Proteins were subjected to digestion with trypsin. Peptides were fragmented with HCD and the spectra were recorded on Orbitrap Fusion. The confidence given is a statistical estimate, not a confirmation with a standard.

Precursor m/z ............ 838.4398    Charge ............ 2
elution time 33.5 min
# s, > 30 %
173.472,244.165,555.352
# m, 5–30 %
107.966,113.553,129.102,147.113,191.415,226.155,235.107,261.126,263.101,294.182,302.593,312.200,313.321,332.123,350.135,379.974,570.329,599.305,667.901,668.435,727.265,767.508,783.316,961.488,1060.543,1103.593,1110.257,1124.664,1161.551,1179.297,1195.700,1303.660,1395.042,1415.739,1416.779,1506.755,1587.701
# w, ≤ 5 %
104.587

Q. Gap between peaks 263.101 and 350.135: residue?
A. A residue mass of 87.032, that of serine (S), matches the observed gap of 87.034.

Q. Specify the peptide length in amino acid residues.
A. 14 residues.

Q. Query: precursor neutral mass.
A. 1674.865 Da [(m/z − 1.00728) × 2].

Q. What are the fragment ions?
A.
147.113: y1
244.165: y2
555.352: y5
668.435: y6
767.508: y7
1124.664: y9
1195.700: y10
263.101: b2
350.135: b3
129.102: y1-H2O
226.155: y2-H2O
332.123: b3-H2O
235.107: a2

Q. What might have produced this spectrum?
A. DFSMADK[GG]VLPTIPK
Estimated confidence: almost certain
Runners-up: n/a

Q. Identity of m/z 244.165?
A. Ion: y2. m/z: 244.165. Corresponds to the last 2 residues (PK), charge 1+.

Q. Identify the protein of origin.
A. Coatomer subunit beta' (Copb2, O55029), residues 602 to 615.

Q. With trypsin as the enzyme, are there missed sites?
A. Missed cleavages: none.